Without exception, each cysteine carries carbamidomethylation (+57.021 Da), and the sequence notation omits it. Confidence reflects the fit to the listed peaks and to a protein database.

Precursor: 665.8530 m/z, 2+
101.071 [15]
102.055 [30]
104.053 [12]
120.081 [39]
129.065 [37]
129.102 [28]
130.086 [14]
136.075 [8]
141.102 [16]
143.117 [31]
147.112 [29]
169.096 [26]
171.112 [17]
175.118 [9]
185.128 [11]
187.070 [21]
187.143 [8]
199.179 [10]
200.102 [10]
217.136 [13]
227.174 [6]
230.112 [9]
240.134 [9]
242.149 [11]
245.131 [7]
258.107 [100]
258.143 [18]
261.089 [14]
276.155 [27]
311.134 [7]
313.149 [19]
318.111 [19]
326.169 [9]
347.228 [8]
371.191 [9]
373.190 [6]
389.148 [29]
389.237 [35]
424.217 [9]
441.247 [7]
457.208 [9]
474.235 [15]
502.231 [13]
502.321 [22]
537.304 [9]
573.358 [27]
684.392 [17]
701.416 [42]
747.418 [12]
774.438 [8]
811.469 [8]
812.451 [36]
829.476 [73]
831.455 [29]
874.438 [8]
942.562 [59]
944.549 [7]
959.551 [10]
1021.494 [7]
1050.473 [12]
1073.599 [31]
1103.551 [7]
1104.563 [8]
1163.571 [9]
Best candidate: AGEMLQQALLEK [99%]
Mods: none
Formula: C57H99N15O19S
Monoisotopic mass: 1329.6962 Da
Mass error: -3.6 ppm
Explained intensity: 71%
Backbone bonds with an ion: 10 of 11
Assigned peaks: 147.112 is y_1+; 276.155 is y_2+; 389.237 is y_3+; 502.321 is y_4+; 573.358 is y_5+; 701.416 is y_6+; 829.476 is y_7+; 942.562 is y_8+; 1073.599 is y_9+; 537.304 is y_9++; 129.065 is b_2+; 258.107 is b_3+; 389.148 is b_4+; 502.231 is b_5+; 129.102 is y_1-H2O+; 130.086 is y_1-NH3+; 258.143 is y_2-H2O+; 684.392 is y_6-NH3+; 811.469 is y_7-H2O+; 812.451 is y_7-NH3+; 101.071 is a_2+; 230.112 is a_3+; 474.235 is a_5+; 185.128 is internal AL; 187.070 is internal GE; 199.179 is internal LL-CO; 200.102 is internal QA; 217.136 is internal ML-CO; 227.174 is internal LL; 242.149 is internal LQ; 245.131 is internal ML; 261.089 is internal EM; 318.111 is internal GEM; 373.190 is internal MLQ; 441.247 is internal LQQA; 102.055 is immonium E; 104.053 is immonium M

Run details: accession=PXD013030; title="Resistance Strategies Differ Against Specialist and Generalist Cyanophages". Peptides were generated by digestion with trypsin. Spectra were acquired by HCD fragmentation; the instrument was Q Exactive.